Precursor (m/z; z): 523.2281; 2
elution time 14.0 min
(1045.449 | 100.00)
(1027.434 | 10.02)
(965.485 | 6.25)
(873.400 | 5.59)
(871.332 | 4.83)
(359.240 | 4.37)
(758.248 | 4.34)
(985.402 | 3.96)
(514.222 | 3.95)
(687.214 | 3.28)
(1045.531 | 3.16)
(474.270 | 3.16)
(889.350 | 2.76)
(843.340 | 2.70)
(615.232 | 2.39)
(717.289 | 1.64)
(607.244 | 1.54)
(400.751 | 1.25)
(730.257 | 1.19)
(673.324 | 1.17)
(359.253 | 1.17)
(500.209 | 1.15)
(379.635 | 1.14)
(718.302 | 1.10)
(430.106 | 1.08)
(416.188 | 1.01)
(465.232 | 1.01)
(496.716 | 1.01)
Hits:
* GDRY[Phospho]DALR, near certain, 99%
PTMs: phosphorylation on Y4 | Share of listed intensity explained: 77% | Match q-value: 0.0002 | Taxon: Homo sapiens | Precursor neutral mass: 1044.442 Da | Residues whose order the peaks leave open: G1-D2
Peaks accounted for: 359.240 = y3, 379.635 = b6 2+, 474.270 = y4, 514.222 = prec-H2O 2+, 687.214 = b5, 717.289 = y5, 730.257 = a6, 758.248 = b6, 843.340 = a7, 871.332 = b7, 873.400 = y6, 1045.449 = prec

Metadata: Sample organism: Homo sapiens. Conditions of this sample: strain: HEK293T; material: cell lysate; extract: TiO2 phosphopeptide enrichment. The proteins were cleaved with trypsin.